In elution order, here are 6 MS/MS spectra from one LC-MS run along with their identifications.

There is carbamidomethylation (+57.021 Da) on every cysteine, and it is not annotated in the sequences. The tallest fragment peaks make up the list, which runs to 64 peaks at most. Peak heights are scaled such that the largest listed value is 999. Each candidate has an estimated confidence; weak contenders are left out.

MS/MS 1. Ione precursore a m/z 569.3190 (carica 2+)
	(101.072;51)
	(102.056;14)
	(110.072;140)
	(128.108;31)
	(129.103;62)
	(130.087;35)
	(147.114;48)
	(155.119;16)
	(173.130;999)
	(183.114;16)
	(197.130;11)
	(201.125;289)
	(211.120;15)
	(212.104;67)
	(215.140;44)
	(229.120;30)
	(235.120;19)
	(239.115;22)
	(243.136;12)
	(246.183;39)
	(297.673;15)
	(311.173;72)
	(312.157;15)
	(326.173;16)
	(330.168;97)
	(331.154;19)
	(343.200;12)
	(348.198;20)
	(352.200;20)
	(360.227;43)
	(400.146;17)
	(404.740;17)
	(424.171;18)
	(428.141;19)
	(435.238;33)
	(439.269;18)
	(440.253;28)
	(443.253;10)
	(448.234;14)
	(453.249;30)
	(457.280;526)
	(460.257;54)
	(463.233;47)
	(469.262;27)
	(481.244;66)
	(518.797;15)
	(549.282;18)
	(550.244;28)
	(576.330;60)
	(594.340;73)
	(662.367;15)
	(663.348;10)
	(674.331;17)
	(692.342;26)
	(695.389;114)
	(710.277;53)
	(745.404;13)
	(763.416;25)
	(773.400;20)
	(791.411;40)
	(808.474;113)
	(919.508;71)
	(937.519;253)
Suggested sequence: TVELTHPNVK - near certain, 99%
PTMs: none; Chemical formula: C50H84N14O16; Backbone bonds with an ion: 9 of 9
Fragment assignments:
102.056  immonium E
110.072  immonium H
129.103  y1-H2O
130.087  y1-NH3
147.114  y1
173.130  a2
183.114  b2-H2O
197.130  int. LT-H2O
201.125  b2
211.120  int. TH-CO
212.104  int. PN
215.140  int. LT
229.120  int. VE
235.120  int. HP
239.115  int. TH
243.136  int. EL
246.183  y2
297.673  y5^2+
311.173  int. PNV
312.157  b3-H2O
330.168  b3
343.200  y3-NH3
348.198  y6^2+
352.200  int. LTH
360.227  y3
404.740  y7^2+
439.269  y4-H2O
440.253  y4-NH3
443.253  b4
448.234  int. HPNV
457.280  y4
460.257  y8-H2O^2+
469.262  y8^2+
481.244  int. ELTH
518.797  y9^2+
594.340  y5
663.348  b6-H2O
695.389  y6
808.474  y7
919.508  y8-H2O
937.519  y8

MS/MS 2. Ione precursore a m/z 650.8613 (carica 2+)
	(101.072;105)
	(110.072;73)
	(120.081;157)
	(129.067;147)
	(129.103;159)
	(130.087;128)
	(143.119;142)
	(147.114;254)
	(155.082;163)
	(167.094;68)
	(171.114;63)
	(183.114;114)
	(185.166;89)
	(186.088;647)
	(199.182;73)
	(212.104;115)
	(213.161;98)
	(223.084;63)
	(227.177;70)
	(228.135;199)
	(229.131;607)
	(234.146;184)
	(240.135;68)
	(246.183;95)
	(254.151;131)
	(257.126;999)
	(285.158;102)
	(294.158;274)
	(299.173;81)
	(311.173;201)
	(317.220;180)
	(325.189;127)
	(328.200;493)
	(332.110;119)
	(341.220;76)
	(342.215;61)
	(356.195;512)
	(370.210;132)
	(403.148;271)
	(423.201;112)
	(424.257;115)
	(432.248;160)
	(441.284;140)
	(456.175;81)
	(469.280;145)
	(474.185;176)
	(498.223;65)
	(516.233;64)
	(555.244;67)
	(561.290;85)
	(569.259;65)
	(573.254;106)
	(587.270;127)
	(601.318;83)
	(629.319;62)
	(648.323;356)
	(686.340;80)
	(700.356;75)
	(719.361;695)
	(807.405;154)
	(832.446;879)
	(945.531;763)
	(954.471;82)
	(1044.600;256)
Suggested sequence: GAGAVIIASEDAVK - near certain, 99%
PTMs: none; Chemical formula: C56H97N15O20; Backbone bonds with an ion: 12 of 13
Fragment assignments:
101.072  a2
129.067  b2
129.103  y1-H2O
130.087  y1-NH3
143.119  int. AV-CO
147.114  y1
171.114  int. AV
185.166  int. VI-CO
186.088  b3
199.182  int. II-CO
213.161  int. VI
227.177  int. II
228.135  int. GAV
229.131  a4
246.183  y2
257.126  b4
299.173  int. AGAV
317.220  y3
328.200  a5
332.110  int. SED
341.220  int. GAVI
356.195  b5
403.148  int. ASED
432.248  y4
441.284  a6
469.280  b6
561.290  y5
648.323  y6
719.361  y7
832.446  y8
945.531  y9
1044.600  y10

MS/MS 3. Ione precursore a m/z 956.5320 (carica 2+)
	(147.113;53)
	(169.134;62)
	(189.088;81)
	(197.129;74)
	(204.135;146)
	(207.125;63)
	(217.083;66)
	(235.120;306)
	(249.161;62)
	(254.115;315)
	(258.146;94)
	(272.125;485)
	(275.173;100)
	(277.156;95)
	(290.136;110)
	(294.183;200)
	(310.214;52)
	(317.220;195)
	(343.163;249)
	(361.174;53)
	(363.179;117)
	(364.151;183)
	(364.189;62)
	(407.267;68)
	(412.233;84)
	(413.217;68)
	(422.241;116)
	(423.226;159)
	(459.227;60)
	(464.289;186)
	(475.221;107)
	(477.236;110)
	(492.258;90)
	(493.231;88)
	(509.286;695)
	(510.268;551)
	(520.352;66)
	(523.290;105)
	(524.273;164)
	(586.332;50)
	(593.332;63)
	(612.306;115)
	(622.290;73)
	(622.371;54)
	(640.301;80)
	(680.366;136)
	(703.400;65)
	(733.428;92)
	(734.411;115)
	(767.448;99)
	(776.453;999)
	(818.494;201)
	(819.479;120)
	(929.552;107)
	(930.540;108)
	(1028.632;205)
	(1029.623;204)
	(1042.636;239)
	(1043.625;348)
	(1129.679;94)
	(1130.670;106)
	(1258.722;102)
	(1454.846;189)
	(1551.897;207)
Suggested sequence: STTAPPVQ[Deamidated]TPLPVIPHQK - near certain, 99%
PTMs: deamidation on Q8; Chemical formula: C87H142N22O26; Backbone bonds with an ion: 13 of 17
Fragment assignments:
147.113  y1
169.134  int. PV-CO
189.088  b2
197.129  int. PV
207.125  int. PH-CO
235.120  int. PH
258.146  y2-NH3
272.125  b3-H2O
275.173  y2
290.136  b3
294.183  int. PPV
310.214  int. LPV
343.163  b4-H2O
361.174  b4
363.179  int. PHQ
407.267  int. PLPV
412.233  y3
423.226  int. PPVQ[Deamidated]
492.258  y4-NH3
509.286  y4
520.352  int. PLPVI
524.273  int. PPVQ[Deamidated]T
622.371  y5
767.448  y14-H2O^2+
776.453  y14^2+
818.494  y7
1028.632  y9
1129.679  y10
1258.722  y11
1454.846  y13
1551.897  y14

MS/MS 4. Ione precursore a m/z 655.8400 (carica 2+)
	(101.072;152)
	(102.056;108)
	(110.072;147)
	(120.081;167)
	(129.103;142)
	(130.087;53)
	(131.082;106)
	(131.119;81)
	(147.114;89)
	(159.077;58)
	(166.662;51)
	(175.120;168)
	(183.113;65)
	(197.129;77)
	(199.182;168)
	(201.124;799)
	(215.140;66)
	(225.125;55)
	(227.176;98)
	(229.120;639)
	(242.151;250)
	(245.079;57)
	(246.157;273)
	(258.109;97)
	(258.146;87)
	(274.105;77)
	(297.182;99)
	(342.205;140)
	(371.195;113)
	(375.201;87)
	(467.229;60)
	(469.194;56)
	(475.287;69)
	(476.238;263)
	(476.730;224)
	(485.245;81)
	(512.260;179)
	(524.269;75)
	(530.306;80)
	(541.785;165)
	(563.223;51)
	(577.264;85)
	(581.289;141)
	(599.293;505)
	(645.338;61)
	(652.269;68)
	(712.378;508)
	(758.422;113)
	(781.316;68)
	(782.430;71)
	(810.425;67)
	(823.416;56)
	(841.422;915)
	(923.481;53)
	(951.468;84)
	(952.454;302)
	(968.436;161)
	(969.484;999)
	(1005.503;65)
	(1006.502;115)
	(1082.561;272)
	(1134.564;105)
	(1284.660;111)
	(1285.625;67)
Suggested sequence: DLIQELSHEAR - near certain, 99%
PTMs: none; Chemical formula: C55H91N17O20; Backbone bonds with an ion: 8 of 10
Fragment assignments:
101.072  immonium Q
102.056  immonium E
110.072  immonium H
175.120  y1
199.182  int. LI-CO
201.124  a2
227.176  int. LI
229.120  b2
242.151  int. IQ
246.157  y2
258.109  int. QE
342.205  b3
371.195  int. IQE
375.201  y3
467.229  int. ELSH
476.238  y8-H2O^2+
476.730  y8-NH3^2+
485.245  y8^2+
512.260  y4
541.785  y9^2+
581.289  b5-H2O
599.293  y5
823.416  y7-H2O
841.422  y7
951.468  y8-H2O
952.454  y8-NH3
969.484  y8
1082.561  y9

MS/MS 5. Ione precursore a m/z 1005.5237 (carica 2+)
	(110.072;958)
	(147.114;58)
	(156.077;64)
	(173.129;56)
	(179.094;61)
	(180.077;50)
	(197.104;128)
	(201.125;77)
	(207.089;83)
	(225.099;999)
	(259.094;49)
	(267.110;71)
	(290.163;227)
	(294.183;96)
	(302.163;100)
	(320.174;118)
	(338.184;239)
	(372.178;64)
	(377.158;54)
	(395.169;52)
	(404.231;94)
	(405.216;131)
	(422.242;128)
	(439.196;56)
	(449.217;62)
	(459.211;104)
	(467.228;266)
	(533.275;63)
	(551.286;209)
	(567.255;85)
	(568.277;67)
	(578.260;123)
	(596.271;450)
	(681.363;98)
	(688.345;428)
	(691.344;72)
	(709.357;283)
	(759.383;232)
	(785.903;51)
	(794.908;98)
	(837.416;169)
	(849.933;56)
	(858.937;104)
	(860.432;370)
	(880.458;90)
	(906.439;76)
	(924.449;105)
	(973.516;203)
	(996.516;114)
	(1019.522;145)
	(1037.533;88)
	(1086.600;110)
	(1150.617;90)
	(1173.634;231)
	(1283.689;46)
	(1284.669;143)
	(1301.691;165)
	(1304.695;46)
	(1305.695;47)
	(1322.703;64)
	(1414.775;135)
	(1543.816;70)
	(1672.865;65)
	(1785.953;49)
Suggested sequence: HSIEEIQSLITAHEQFK - near certain, 99%
PTMs: none; Chemical formula: C89H140N24O29; Backbone bonds with an ion: 15 of 16
Fragment assignments:
110.072  immonium H
147.114  y1
173.129  int. SI-CO
197.104  a2
201.125  int. SI
207.089  b2-H2O
225.099  b2
259.094  int. EE
267.110  int. HE
294.183  y2
320.174  b3-H2O
338.184  b3
372.178  int. IEE
377.158  int. HEQ-H2O
395.169  int. HEQ
404.231  y3-H2O
405.216  y3-NH3
422.242  y3
439.196  int. TAHE
449.217  b4-H2O
459.211  int. SIEE
467.228  b4
533.275  y4-H2O
551.286  y4
568.277  a5
578.260  b5-H2O
596.271  b5
681.363  a6
688.345  y5
691.344  b6-H2O
709.357  b6
759.383  y6
785.903  b14-H2O^2+
794.908  b14^2+
837.416  b7
849.933  b15-H2O^2+
858.937  b15^2+
860.432  y7
906.439  b8-H2O
924.449  b8
973.516  y8
996.516  p-H2O^2+
1019.522  b9-H2O
1037.533  b9
1086.600  y9
1150.617  b10
1173.634  y10
1283.689  y11-H2O
1284.669  y11-NH3
1301.691  y11
1304.695  b12-H2O
1305.695  b12-H2O iso1
1322.703  b12
1414.775  y12
1543.816  y13
1672.865  y14
1785.953  y15

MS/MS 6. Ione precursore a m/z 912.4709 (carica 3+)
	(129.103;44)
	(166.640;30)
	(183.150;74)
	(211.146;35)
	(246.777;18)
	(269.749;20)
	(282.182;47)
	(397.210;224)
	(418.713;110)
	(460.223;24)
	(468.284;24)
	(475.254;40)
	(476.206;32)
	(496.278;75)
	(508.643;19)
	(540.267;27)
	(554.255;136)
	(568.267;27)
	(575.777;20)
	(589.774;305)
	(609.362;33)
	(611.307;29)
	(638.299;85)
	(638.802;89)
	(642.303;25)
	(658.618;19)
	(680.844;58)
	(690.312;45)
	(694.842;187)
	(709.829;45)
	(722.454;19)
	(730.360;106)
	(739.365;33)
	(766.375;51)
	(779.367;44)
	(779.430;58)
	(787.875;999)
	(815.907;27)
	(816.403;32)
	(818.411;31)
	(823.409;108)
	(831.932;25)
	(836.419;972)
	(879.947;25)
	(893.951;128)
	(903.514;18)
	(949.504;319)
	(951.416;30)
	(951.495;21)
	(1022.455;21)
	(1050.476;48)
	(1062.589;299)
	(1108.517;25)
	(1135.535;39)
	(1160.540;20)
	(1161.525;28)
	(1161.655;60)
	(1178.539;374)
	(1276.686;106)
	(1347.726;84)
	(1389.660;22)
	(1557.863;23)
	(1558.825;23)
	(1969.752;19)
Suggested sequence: [Carbamyl]-IYQGHHGDVGAPIADVILPGAAYTEK - near certain, 99%
PTMs: carbamylation on the N-terminus; Chemical formula: C123H187N33O38; Backbone bonds with an ion: 16 of 25
Fragment assignments:
129.103  a1
183.150  int. PI-CO
211.146  int. PI
282.182  int. API
397.210  int. PIAD
418.713  y8^2+
460.223  int. PGAAY
475.254  y9^2+
476.206  b8^2+
496.278  int. PIADV
540.267  y4
554.255  b10^2+
589.774  b11^2+
609.362  int. PIADVI
611.307  y5
638.299  b12^2+
638.802  b12^2+ iso1
642.303  b5
694.842  b13^2+
730.360  b14^2+
739.365  y7
779.367  b6
779.430  y15^2+
787.875  b15^2+
818.411  y8-H2O
836.419  y8
893.951  b17^2+
949.504  y9
951.416  b8
1050.476  b9
1062.589  y10
1161.655  y11
1178.539  b11
1276.686  y12
1347.726  y13
1557.863  y15

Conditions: Sample: Homo sapiens. Sample conditions: clinical group: histologically normal; time: adult; material: heart; extract: basic reversed-phase peptide fractionation; method: basic reversed-phase fractionation, LTQ Orbitrap Velos; fraction: 19. Fragmentation method: HCD.